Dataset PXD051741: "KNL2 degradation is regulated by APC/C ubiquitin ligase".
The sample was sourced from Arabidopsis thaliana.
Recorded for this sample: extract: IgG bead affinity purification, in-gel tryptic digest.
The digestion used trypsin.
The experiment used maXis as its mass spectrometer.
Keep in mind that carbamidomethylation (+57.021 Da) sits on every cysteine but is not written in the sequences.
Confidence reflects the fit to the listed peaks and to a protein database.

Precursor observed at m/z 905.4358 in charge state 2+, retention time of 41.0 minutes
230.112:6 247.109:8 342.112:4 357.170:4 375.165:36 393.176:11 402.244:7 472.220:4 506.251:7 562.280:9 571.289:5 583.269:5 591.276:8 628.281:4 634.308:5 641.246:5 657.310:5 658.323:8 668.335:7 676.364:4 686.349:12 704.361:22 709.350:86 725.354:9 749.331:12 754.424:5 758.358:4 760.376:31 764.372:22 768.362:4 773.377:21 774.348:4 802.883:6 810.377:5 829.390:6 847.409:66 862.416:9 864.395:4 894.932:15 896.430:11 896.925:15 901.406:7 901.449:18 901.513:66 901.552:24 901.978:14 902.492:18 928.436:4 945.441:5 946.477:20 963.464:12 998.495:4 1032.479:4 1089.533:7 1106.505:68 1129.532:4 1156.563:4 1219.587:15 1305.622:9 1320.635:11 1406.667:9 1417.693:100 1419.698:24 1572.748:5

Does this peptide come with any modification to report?
No modification to report.

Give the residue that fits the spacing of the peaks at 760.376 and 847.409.
The step is 87.033; serine (S) has residue mass 87.032 and matches it.

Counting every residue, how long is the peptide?
A total of 15 residues.

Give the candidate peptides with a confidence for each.
YTQPTICVSPTCLNR
Posterior probability: 0.99
Close rivals: n/a

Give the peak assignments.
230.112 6 int TQ
247.109 8 b2-H2O
342.112 4 n/a
357.170 4 n/a
375.165 36 b3-H2O
393.176 11 b3
402.244 7 y3
472.220 4 b4-H2O
506.251 7 n/a
562.280 9 y4
571.289 5 int PTICV
583.269 5 n/a
591.276 8 b5
628.281 4 n/a
634.308 5 n/a
641.246 5 n/a
657.310 5 n/a
658.323 8 int PTICVS
668.335 7 n/a
676.364 4 a6
686.349 12 b6-H2O
704.361 22 b6
709.350 86 y12++
725.354 9 n/a
749.331 12 n/a
754.424 5 n/a
758.358 4 n/a
760.376 31 y6
764.372 22 y13-H2O++
768.362 4 n/a
773.377 21 y13++
774.348 4 n/a
802.883 6 n/a
810.377 5 n/a
829.390 6 y7-H2O
847.409 66 y7
862.416 9 n/a
864.395 4 b7
894.932 15 n/a
896.430 11 prec-H2O++
896.925 15 prec-NH3++
901.406 7 n/a
901.449 18 n/a
901.513 66 n/a
901.552 24 n/a
901.978 14 n/a
902.492 18 n/a
928.436 4 n/a
945.441 5 b8-H2O
946.477 20 y8
963.464 12 b8
998.495 4 n/a
1032.479 4 b9-H2O
1089.533 7 n/a
1106.505 68 y9
1129.532 4 b10-H2O
1156.563 4 n/a
1219.587 15 y10
1305.622 9 n/a
1320.635 11 y11
1406.667 9 n/a
1417.693 100 y12
1419.698 24 n/a
1572.748 5 n/a
Probable second peptide in the scan: IGTETTDNLLDQTEEK (2+, m/z 903.93): 634.308 y5, 749.331 y6, 862.416 y7, 1305.622 y11, 1406.667 y12